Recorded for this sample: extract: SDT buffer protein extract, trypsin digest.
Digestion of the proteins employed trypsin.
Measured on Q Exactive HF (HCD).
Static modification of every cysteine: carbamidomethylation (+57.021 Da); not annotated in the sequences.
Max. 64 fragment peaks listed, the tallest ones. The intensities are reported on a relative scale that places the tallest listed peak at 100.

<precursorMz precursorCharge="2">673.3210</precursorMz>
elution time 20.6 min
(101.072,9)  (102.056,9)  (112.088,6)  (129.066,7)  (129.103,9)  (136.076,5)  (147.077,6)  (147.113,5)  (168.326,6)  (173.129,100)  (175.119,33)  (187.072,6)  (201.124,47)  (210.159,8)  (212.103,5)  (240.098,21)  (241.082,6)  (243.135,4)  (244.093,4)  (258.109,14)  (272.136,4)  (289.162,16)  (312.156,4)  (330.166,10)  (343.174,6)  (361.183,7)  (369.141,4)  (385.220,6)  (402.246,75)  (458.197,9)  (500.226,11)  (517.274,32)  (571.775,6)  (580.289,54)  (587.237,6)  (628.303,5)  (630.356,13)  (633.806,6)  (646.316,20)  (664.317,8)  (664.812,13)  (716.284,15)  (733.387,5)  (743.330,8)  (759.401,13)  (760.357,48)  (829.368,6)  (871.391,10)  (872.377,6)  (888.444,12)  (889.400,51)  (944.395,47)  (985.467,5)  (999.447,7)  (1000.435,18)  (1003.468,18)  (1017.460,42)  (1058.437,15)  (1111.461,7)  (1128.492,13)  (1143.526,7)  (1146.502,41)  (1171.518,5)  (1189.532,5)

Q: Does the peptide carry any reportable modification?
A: None to report.

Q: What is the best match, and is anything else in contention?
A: ADRDEEIDNLR
Match probability: 0.99
Not ruled out: none

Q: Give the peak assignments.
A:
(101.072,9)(?)  (102.056,9)(Imm-E)  (112.088,6)(Imm-R-NH3)  (129.066,7)(?)  (129.103,9)(?)  (136.076,5)(?)  (147.077,6)(?)  (147.113,5)(?)  (168.326,6)(?)  (173.129,100)(?)  (175.119,33)(y1)  (187.072,6)(b2)  (201.124,47)(?)  (210.159,8)(?)  (212.103,5)(?)  (240.098,21)(?)  (241.082,6)(?)  (243.135,4)(?)  (244.093,4)(?)  (258.109,14)(?)  (272.136,4)(?)  (289.162,16)(?)  (312.156,4)(?)  (330.166,10)(?)  (343.174,6)(b3)  (361.183,7)(?)  (369.141,4)(?)  (385.220,6)(y3-NH3)  (402.246,75)(y3)  (458.197,9)(b4)  (500.226,11)(?)  (517.274,32)(y4)  (571.775,6)(y9-NH3++)  (580.289,54)(y9++)  (587.237,6)(b5)  (628.303,5)(?)  (630.356,13)(y5)  (633.806,6)(?)  (646.316,20)(?)  (664.317,8)(precursor-H2O++)  (664.812,13)(precursor-NH3++)  (716.284,15)(b6)  (733.387,5)(?)  (743.330,8)(?)  (759.401,13)(y6)  (760.357,48)(?)  (829.368,6)(b7)  (871.391,10)(?)  (872.377,6)(?)  (888.444,12)(y7)  (889.400,51)(?)  (944.395,47)(b8)  (985.467,5)(y8-H2O)  (999.447,7)(?)  (1000.435,18)(?)  (1003.468,18)(y8)  (1017.460,42)(?)  (1058.437,15)(b9)  (1111.461,7)(?)  (1128.492,13)(?)  (1143.526,7)(a10)  (1146.502,41)(?)  (1171.518,5)(b10)  (1189.532,5)(?)

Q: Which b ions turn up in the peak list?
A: b2, b3, b4, b5, b6, b7, b8, b9 and b10.